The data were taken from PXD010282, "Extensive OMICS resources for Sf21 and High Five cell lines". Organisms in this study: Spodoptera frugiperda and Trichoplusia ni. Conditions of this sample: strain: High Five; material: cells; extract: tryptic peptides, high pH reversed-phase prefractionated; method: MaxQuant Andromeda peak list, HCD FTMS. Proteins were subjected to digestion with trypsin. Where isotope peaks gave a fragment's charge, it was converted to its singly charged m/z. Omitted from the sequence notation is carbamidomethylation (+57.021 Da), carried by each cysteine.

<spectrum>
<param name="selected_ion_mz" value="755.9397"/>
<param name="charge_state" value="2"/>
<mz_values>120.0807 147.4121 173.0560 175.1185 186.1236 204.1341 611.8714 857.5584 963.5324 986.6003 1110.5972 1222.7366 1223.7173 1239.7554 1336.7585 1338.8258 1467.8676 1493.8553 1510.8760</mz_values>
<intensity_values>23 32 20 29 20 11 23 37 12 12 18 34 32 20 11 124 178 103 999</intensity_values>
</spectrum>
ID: (+43.01)-EVPREPLVFIIR
Certainty: probable
Modified residues: carbamylation on the N-terminus | Elemental formula: C70H115N19O18 | Calculated monoisotopic mass: 1509.8667 Da | Precursor error: -1.3 ppm | Share of listed intensity explained: 78% | Bonds covered: 7 of 11 | Order not fixed by the main ion series: P3-R4, P6-V8
Annotation:
1510.8760,parent
1338.8258,y11
857.5584,y7
1222.7366,y10-NH3
175.1185,y1
611.8714,y10-NH3++
120.0807,immonium F
173.0560,b1
1239.7554,y10
1110.5972,b9
986.6003,y8
963.5324,b8
1336.7585,b11